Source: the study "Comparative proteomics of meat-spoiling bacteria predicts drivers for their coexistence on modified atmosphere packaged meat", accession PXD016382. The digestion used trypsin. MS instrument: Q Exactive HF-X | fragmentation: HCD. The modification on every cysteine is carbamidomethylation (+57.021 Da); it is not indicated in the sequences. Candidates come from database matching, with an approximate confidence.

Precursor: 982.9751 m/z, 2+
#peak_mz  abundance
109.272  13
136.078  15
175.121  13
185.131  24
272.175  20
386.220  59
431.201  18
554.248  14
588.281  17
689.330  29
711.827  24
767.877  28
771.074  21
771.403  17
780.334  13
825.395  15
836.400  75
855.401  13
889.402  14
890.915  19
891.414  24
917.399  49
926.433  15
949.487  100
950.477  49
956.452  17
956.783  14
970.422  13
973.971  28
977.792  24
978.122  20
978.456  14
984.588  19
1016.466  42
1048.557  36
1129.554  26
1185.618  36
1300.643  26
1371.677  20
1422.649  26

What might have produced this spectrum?
IAMDYADHVIFTSDNPR (confidence 99%)

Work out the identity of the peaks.
949.487 = y8 | 836.400 = y7 | 386.220 = y3 | 917.399 = b8 | 1016.466 = b9 | 1048.557 = y9 | 1185.618 = y10 | 689.330 = y6 | 973.971 = precursor-H2O++ | 767.877 = y13++ | 1129.554 = b10 | 1300.643 = y11 | 185.131 = b2 | 891.414 = y15++ 13C | 272.175 = y2 | 1371.677 = y12 | 890.915 = y15++ | 431.201 = b4 | 588.281 = y5 | 926.433 = y16++ | 136.078 = imm(Y) | 825.395 = y14++ | 889.402 = a8 | 175.121 = y1 | 780.334 = b7

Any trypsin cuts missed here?
Missed sites: 0.